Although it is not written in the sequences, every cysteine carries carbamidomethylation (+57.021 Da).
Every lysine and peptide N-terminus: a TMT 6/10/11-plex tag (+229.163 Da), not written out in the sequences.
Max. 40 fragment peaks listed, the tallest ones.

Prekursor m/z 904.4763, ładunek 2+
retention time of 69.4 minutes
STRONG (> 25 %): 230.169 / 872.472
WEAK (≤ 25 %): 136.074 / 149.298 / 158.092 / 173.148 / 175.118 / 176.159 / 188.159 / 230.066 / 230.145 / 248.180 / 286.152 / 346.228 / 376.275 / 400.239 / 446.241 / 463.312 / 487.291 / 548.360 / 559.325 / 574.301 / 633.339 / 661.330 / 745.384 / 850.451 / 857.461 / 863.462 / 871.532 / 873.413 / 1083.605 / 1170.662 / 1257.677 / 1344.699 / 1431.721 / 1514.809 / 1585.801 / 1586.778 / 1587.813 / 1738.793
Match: M[Oxidation]SSSSPDLLSAALGAR (firm, 99%)
Modifications: oxidation on M1; Elemental formula: C72[13C]4H131N20[15N]O27S; Share of listed intensity explained: 66%; Bond coverage: 8 of 15; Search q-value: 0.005; Organism: Mus musculus; Measured neutral mass: 1806.938 Da; Order not shown by the fragments: P6-D7, L8-A11, A12-A15
Peak labels:
872.472 → precursor-CH4SO++
230.169 → tag ion
871.532 → y9
175.118 → y1
873.413 → b7-CH4SO
1431.721 → y15
661.330 → b5-CH4SO
1083.605 → y11
1257.677 → y13
574.301 → b4-CH4SO
1344.699 → y14
400.239 → b2-CH4SO
487.291 → y5
1170.662 → y12
286.152 → y3-NH3
158.092 → y1-NH3

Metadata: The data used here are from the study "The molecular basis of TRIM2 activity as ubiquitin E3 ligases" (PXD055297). The study covers Homo sapiens and Mus musculus. Experimental condition: method: TMT isobaric labelling, high pH reversed-phase fractionation, nanoLC-MS/MS DDA; fraction: fraction 3. enzyme=trypsin. The peptide ions were fragmented by HCD.